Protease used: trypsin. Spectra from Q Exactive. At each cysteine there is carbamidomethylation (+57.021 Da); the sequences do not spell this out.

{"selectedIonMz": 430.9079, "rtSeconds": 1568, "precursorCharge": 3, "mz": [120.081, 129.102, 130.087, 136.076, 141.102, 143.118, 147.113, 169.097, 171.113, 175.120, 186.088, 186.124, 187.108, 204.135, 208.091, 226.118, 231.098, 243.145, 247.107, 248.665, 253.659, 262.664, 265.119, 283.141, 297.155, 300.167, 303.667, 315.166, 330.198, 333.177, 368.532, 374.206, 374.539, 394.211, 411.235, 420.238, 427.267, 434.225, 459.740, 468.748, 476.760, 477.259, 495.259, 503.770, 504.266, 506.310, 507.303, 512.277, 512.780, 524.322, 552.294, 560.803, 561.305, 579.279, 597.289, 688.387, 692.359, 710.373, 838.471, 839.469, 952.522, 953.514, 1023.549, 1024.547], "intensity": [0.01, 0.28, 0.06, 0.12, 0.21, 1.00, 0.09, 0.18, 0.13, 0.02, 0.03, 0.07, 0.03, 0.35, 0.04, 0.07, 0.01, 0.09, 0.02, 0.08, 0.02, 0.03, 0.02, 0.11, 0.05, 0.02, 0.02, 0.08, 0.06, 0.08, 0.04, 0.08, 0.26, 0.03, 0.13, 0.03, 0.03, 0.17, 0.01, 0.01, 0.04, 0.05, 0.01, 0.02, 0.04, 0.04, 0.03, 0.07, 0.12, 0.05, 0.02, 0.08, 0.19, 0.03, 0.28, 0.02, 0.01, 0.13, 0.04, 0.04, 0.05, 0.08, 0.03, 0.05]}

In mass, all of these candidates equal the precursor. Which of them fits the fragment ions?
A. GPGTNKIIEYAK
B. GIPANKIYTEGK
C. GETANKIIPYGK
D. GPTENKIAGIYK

GIPANKIYTEGK, listed as B. Compare the matched b and y ions: 1 for A, 12 for B, 2 for C and 1 for D.

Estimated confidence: 99%
Fragment ions: {"129.102": "y1-H2O", "130.087": "y1-NH3", "136.076": "imm(Y)", "141.102": "internal PA-CO", "143.118": "a2", "147.113": "y1", "169.097": "internal PA", "171.113": "b2", "186.088": "internal AN", "186.124": "y2-H2O", "187.108": "y2-NH3", "204.135": "y2", "231.098": "internal TE", "243.145": "internal NK", "247.107": "internal YT-H2O", "265.119": "internal YT", "283.141": "internal PAN", "315.166": "y3-H2O", "333.177": "y3", "374.206": "y10^3+", "411.235": "internal PANK", "427.267": "internal ANKI", "434.225": "y4", "476.760": "y8^2+", "503.770": "y9-NH3^2+", "512.277": "y9^2+", "524.322": "internal PANKI", "552.294": "y10-NH3^2+", "560.803": "y10^2+", "579.279": "y5-H2O", "597.289": "y5", "692.359": "y6-H2O", "710.373": "y6", "838.471": "y7", "1023.549": "y9"}